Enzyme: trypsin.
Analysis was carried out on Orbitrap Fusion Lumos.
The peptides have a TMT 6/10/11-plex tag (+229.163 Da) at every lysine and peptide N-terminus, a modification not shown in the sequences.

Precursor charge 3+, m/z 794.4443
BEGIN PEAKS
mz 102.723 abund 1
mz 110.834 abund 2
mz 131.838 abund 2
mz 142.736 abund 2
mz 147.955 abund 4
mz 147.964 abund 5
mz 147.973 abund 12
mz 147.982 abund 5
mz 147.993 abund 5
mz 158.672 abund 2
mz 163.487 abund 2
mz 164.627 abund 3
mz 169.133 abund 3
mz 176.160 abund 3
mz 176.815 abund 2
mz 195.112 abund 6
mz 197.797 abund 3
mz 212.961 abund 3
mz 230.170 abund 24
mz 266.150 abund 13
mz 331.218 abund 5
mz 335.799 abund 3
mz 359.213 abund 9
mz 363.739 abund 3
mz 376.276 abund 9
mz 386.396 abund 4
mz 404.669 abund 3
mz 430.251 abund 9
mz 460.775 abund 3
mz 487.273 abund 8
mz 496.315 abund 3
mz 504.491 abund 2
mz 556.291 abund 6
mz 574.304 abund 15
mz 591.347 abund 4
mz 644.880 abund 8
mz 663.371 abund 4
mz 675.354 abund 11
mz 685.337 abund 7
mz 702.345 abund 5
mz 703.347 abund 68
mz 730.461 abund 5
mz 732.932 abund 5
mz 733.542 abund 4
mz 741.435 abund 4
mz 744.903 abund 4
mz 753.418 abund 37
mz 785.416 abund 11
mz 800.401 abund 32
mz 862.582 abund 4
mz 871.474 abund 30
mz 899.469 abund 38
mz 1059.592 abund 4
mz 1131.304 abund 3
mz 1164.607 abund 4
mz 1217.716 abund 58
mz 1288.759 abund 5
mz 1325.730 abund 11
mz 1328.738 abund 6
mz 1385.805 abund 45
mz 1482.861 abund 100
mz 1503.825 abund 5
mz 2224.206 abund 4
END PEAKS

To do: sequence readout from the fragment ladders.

The precursor ion (m/z 794.4443, charge 3+) has a neutral mass of 2380.311 Da.

Starting from water plus a proton (19.018), the y series reads from the C-terminus:
y1 376.276: +357.258 = K(+229.16)
y2 733.542: +357.266 = K(+229.16)
y3 862.582: +129.040 = E
y ion 1217.716: +355.134 = residues not identified by this step
y ion 1288.759: +71.043 = A
y ion 1385.805: +97.046 = P
y ion 1482.861: +97.056 = P
Whole peptide (MH+) minus the last y ion: 898.46 = residues not identified by this step

b series read N-terminus first; origin at a proton (1.007):
b1 359.213: +358.206 = E with the terminal +229.16
b2 430.251: +71.038 = A
b3 487.273: +57.022 = G
b4 574.304: +87.031 = S
b5 703.347: +129.043 = E
b6 800.401: +97.054 = P
b7 899.469: +99.068 = V
b ion 1164.607: +265.138 = residues not identified by this step

Sequence with mass gaps: EAGSEPVPPA[355.134 Da]EKK.

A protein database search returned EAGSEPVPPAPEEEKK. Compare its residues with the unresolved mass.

355.134: PEE, 355.138 by calculation
Whole peptide: calculated 2380.309 Da, measured 2380.311.

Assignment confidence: 99%
Labelled peaks: 195.11 -> internal PP; 230.17 -> cleaved tag; 266.15 -> internal PPA; 331.22 -> a1; 359.21 -> b1; 376.28 -> y1; 430.25 -> b2; 487.27 -> b3; 496.32 -> y4²⁺; 556.29 -> b4-H2O; 574.30 -> b4; 644.88 -> y7²⁺; 675.35 -> a5; 685.34 -> b5-H2O; 703.35 -> b5; 732.93 -> y9-H2O²⁺; 733.54 -> y2; 800.40 -> b6; 862.58 -> y3; 871.47 -> a7; 899.47 -> b7; 1164.61 -> b10; 1217.72 -> y6; 1288.76 -> y7; 1385.81 -> y8; 1482.86 -> y9